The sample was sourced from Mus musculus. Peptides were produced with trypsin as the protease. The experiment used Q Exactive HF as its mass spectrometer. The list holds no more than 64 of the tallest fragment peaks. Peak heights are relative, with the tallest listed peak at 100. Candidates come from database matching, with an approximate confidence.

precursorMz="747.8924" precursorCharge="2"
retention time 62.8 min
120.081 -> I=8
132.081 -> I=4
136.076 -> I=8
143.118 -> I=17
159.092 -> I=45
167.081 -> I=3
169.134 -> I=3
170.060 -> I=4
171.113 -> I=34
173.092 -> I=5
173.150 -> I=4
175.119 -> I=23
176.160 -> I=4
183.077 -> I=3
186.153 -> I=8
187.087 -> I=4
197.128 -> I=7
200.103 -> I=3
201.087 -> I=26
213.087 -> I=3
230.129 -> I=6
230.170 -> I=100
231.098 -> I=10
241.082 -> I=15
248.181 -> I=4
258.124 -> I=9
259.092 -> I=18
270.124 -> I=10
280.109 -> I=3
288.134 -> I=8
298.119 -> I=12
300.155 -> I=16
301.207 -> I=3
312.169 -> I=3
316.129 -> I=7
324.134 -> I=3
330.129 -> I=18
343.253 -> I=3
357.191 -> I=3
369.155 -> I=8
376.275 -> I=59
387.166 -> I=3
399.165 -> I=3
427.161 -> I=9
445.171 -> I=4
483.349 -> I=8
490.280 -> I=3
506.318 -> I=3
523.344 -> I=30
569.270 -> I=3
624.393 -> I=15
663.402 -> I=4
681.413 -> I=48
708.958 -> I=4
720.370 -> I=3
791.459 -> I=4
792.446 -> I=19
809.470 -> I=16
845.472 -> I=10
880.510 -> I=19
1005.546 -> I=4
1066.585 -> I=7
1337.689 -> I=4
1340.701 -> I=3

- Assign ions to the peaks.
  376.275 -> y1 +K(+229.16); 523.344 -> y2 +F; 624.393 -> y3 +T; 681.413 -> y4 +G; 809.470 -> y5 +Q; 880.510 -> y6 +A; 1066.585 -> y7 +W; 171.113 -> b2 +VA; 300.155 -> b3 +E; 506.318 -> y2-NH3; 663.402 -> y4-H2O; 791.459 -> y5-H2O; 792.446 -> y5-NH3; 143.118 -> a2; 173.092 -> int AE-CO; 183.077 -> int AE-H2O; 200.103 -> int AQ; 201.087 -> int AE; 230.129 -> int WA-CO; 231.098 -> int EE-CO; 241.082 -> int EE-H2O; 258.124 -> int WA; 259.092 -> int EE; 288.134 -> int EW-CO; 298.119 -> int EW-H2O; 316.129 -> int EW; 330.129 -> int AEE; 369.155 -> int EWA-H2O; 387.166 -> int EWA; 427.161 -> int EEW-H2O; 445.171 -> int EEW; 120.081 -> imm F; 159.092 -> imm W; 230.170 -> whole tag

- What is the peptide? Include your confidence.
  VAEEWAQGTFK(+229.16) (confidence 99%)

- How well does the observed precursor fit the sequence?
  m/z (calc) = 747.8931; error = -1.0 ppm.

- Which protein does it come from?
  Argininosuccinate lyase (Asl, Q91YI0), residues 70 to 80.

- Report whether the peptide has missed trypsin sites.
  It has none.